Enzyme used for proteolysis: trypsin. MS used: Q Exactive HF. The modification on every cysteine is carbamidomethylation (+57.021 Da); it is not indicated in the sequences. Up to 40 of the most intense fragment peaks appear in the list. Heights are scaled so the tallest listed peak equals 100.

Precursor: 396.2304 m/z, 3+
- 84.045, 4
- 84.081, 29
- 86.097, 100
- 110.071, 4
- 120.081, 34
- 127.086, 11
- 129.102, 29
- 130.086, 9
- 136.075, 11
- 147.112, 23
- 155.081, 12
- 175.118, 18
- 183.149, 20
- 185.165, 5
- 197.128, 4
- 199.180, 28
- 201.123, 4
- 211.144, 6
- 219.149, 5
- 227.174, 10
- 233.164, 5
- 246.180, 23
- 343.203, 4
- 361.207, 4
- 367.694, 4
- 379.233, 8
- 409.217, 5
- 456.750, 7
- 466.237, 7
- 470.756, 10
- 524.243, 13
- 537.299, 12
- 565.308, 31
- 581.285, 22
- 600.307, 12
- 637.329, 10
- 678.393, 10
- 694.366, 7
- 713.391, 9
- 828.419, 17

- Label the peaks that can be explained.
  y1 +K	147.112
y2 +V	246.180
y3 +D	361.207
y9^2	537.299
b5	600.307
b6 +L	713.391
y1-H2O	129.102
y1-NH3	130.086
a2	201.123
immonium K-NH3	84.081
immonium L/I	86.097

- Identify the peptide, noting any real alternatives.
  1. IDRTNLIDVK (prob. 99%)

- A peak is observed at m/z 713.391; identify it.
  The identity of the m/z 713.391 peak is b6: the first 6 residues (IDRTNL), charge 1+.

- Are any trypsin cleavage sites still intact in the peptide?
  1: after R3.